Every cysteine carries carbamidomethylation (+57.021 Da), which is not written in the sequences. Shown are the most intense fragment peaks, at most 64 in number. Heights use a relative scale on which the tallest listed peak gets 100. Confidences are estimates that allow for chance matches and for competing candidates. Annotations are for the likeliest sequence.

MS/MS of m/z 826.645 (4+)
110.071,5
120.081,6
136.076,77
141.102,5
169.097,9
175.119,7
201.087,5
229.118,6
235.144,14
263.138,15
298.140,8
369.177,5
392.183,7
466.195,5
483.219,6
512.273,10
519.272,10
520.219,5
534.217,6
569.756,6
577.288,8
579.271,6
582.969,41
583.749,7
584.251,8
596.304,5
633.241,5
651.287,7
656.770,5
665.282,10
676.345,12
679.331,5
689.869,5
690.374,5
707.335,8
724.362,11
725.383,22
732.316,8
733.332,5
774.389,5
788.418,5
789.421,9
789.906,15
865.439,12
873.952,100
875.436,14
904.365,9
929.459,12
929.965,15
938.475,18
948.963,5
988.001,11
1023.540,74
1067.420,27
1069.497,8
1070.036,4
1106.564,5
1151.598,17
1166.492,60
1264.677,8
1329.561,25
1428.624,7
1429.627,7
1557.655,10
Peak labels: [(110.071, "Imm-H"), (136.076, "Imm-Y"), (141.102, "internal-PA-CO"), (169.097, "internal-PA"), (175.119, "y1"), (201.087, "internal-AE"), (229.118, "internal-VE"), (235.144, "internal-YV-CO"), (263.138, "internal-YV"), (298.140, "internal-EPA"), (369.177, "internal-PAEA"), (392.183, "internal-YVE"), (483.219, "internal-PAEAN"), (512.273, "y8 2+"), (534.217, "b9 2+"), (582.969, "y15 3+"), (583.749, "b10 2+"), (584.251, "b10 2+ 13C"), (596.304, "internal-PAEANL"), (633.241, "b5"), (656.770, "b11-NH3 2+"), (665.282, "b11 2+"), (676.345, "y5"), (689.869, "y11 2+"), (690.374, "y11 2+ 13C"), (725.383, "y12 2+"), (732.316, "b6"), (789.421, "y6"), (789.906, "y13 2+"), (865.439, "y15-NH3 2+"), (873.952, "y15 2+"), (904.365, "b8"), (929.459, "y16-H2O 2+"), (929.965, "y16-NH3 2+"), (938.475, "y16 2+"), (988.001, "y17 2+"), (1023.540, "y8"), (1067.420, "b9"), (1151.598, "y9"), (1166.492, "b10"), (1264.677, "y10"), (1329.561, "b11"), (1428.624, "b12"), (1429.627, "b12 13C"), (1557.655, "b13")]
Call: NSMYHVGDYVYVEPAEANLQPHIVCIER
Posterior probability: 99%
Also possible: n/a
Molecular formula: C146H219N39O45S2
Theoretical neutral mass: 3302.5489 Da
Intensity explained: 85%
Bonds covered: 17 of 27
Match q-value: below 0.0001
Species: Homo sapiens
Order not shown by the fragments: N1-H5, G7-D8, P14-A15, P21-H22, V24-E27

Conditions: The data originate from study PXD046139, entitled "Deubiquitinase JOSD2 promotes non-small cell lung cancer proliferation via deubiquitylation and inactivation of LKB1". The sample derives from Homo sapiens. The sample: material: cell lysate affinity pull-down. The protease used was trypsin. Spectra were recorded on Q Exactive Plus using HCD fragmentation.